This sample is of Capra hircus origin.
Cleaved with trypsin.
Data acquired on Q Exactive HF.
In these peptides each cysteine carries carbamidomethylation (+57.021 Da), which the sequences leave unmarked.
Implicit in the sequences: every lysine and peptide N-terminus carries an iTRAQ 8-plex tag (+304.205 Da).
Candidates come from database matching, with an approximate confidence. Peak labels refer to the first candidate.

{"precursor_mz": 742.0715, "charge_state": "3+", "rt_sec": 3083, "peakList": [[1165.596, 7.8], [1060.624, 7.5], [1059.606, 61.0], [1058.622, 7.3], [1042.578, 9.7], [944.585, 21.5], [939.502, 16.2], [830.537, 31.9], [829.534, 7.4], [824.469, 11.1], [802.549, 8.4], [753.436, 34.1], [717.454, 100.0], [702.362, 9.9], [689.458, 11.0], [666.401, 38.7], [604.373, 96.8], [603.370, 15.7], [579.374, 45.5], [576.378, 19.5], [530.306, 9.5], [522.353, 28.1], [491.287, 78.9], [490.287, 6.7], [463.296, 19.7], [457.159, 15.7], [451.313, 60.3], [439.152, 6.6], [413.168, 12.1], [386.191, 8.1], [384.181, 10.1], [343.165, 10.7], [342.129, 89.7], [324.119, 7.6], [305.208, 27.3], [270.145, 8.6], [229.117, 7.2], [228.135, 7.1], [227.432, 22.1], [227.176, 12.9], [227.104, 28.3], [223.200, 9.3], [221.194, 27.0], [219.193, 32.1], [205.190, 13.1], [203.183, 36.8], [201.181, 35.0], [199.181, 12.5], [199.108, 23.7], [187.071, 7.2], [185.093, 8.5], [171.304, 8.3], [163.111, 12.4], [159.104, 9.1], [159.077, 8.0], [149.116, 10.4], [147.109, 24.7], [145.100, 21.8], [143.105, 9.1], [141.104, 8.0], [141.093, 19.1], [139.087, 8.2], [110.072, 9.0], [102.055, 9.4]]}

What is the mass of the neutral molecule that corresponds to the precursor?
The m/z less the proton mass (1.00728), all multiplied by 3, is 2223.193 Da.

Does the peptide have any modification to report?
None.

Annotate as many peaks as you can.
451.31 is y1 +K; 522.35 is y2 +A; 579.37 is y3 +G; 666.40 is y4 +S; 753.44 is y5 +S; 824.47 is y6 +A; 939.50 is y7 +D; 1165.60 is y9 +PE; 491.29 is b1 +W; 604.37 is b2 +L; 717.45 is b3 +L; 830.54 is b4 +L; 944.59 is b5 +N; 1059.61 is b6 +D; 1042.58 is b6-NH3; 463.30 is a1; 576.38 is a2; 689.46 is a3; 159.08 is int. AS; 187.07 is int. DA; 228.14 is int. LN; 324.12 is int. DPE-H2O; 342.13 is int. DPE; 102.06 is imm(E); 305.21 is whole tag

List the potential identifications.
WLLLNDPEDASSGAK
Probability correct: 0.99